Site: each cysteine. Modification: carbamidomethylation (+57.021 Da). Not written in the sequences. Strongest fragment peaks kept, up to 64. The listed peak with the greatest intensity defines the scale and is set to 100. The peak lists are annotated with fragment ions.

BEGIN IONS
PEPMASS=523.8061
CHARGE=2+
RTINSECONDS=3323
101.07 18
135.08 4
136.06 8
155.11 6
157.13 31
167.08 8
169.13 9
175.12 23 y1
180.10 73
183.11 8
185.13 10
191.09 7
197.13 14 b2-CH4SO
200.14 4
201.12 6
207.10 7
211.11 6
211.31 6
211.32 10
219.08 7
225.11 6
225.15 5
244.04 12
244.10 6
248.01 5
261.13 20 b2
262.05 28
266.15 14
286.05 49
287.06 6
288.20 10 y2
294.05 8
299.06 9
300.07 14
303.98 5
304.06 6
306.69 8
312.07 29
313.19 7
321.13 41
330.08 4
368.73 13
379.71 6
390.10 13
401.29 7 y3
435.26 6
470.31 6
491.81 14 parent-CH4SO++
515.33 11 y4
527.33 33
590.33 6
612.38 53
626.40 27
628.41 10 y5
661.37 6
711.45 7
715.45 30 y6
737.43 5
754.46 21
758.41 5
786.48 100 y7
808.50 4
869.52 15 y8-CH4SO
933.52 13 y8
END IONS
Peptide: IM(ox)ASLNLLR [99%]
Intensity explained: 28%
Backbone bonds with an ion: 8 of 8
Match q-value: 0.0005
Neutral mass: 1045.598 Da
Residues the ladder does not order: none

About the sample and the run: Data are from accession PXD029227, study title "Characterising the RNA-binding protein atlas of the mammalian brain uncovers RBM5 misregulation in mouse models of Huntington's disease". In terms of species, the sample is from Mus musculus. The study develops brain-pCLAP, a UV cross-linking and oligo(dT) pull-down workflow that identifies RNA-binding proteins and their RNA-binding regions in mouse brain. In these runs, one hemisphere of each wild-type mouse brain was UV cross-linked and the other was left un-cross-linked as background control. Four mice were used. Protease for the digest: trypsin. Fragmentation method: HCD.